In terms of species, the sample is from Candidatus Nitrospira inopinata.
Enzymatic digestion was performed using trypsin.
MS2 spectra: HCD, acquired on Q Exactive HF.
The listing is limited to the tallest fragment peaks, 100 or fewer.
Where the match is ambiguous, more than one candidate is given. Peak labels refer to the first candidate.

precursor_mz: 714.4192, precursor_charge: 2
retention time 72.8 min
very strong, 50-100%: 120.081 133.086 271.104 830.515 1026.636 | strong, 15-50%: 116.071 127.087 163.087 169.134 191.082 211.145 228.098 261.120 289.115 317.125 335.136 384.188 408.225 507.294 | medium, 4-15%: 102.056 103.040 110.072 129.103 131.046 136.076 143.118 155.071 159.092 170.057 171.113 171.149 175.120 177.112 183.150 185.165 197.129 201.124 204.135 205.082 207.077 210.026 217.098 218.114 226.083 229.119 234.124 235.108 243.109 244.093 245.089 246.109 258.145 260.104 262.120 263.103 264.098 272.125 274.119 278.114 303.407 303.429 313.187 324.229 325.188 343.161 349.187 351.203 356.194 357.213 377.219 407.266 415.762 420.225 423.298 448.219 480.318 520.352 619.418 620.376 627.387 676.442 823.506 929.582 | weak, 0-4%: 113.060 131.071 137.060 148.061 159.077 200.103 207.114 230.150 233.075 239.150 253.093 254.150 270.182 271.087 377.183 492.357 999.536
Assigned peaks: 204.135 y_2+ +GK | 351.203 y_3+ +F | 408.225 y_4+ +G | 507.294 y_5+ +V | 620.376 y_6+ +I | 830.515 y_8+ +PL | 415.762 y_8++ | 929.582 y_9+ +V | 1026.636 y_10+ +P | 131.046 b_1+ +[+43.0058]-S | 289.115 b_3+ +GT | 129.103 y_1-H2O+ | 170.057 b_2-H2O+ | 271.104 b_3-H2O+ | 384.188 b_4-H2O+ | 261.120 a_3+ | 262.120 int GFG | 270.182 int IVG | 324.229 int PLI | 407.266 int LPVP | 423.298 int VPLI | 480.318 int PLIVG | 520.352 int PVPLI | 619.418 int PVPLIV | 627.387 int PLIVGF | 120.081 immonium F
Likeliest peptide: [+43.0058]-SGTLPVPLIVGFGK
Conf.: probable, 85%
Close rivals: other (unlikely, 15%)
Precursor error: +3.8 ppm
Explained intensity: 46%
Source protein: Cysteine desulfurase IscS (iscS, A0A0S4KQP1)
Protein positions: 241-254
Order not fixed by the main ion series: G2-T3, P7-L8, G13-K14